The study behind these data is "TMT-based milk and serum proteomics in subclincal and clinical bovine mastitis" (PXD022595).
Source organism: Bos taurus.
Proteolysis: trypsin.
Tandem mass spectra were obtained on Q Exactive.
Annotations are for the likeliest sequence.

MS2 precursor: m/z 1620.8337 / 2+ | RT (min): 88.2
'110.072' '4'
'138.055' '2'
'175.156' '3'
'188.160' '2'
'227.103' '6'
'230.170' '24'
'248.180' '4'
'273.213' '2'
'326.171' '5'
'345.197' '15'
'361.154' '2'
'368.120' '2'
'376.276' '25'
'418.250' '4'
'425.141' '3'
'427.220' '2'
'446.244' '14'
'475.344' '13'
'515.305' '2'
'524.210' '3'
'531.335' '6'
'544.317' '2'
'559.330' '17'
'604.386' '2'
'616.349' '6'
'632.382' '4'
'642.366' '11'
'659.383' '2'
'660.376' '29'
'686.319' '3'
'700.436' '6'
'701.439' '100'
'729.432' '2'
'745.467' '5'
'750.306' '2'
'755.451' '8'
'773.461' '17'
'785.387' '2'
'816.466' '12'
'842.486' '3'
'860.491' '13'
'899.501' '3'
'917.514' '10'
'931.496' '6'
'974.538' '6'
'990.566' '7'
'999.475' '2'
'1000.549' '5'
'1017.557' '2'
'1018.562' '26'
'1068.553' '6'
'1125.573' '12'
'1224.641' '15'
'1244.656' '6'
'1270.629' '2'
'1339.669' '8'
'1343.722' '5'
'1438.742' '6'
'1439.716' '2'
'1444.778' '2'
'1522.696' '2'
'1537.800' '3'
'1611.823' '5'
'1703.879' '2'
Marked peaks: {"y1 +K[+229.1629]": 376.276, "y2 +V": 475.344, "y3 +E": 604.386, "y4 +P": 701.439, "y5 +D": 816.466, "y6 +D": 931.496, "y7 +H": 1068.553, "y8 +G": 1125.573, "y9 +V": 1224.641, "y10 +D": 1339.669, "y11 +V": 1438.742, "y12 +V": 1537.800, "b1 +[+229.1629]-D": 345.197, "b2 +T": 446.244, "b3 +L": 559.330, "b4 +T": 660.376, "b5 +I": 773.461, "b6 +S": 860.491, "b7 +G": 917.514, "b8 +T": 1018.562, "b10 +PE": 1244.656, "b11 +V": 1343.722, "b12 +T": 1444.778, "b14 +C[+57.0215]V": 1703.879, "b22^2": 1270.629, "b4-18": 642.366, "b5-18": 755.451, "b6-18": 842.486, "b7-18": 899.501, "b8-18": 1000.549, "a2": 418.250, "a3": 531.335, "a4": 632.382, "a5": 745.467, "a8": 990.566, "p-18^2": 1611.823, "internal PE": 227.103, "internal PEV": 326.171, "internal VTC[+57.0215]": 361.154, "internal HDD": 368.120, "internal GHDD": 425.141, "internal TPEV": 427.220, "internal PEVTC[+57.0215]V": 686.319, "Imm-H": 110.072, "cleaved tag": 230.170}
Sequence: [+229.1629]-DTLTISGTPEVTC[+57.0215]VVVDVGHDDPEVK[+229.1629] (confident, 99%)
Modified residues: a TMT 6/10/11-plex tag on the N-terminus, carbamidomethylation on C13 and a TMT 6/10/11-plex tag on K26 | Molecular formula: C134[13C]8H232N32[15N]2O49S | Mass error: -3.4 ppm | Explained intensity: 89% | Bond coverage: 23 of 25 | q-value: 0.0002 | Protein: Ig-like domain-containing protein (A0A3Q1M3L6) | Protein positions: 155-180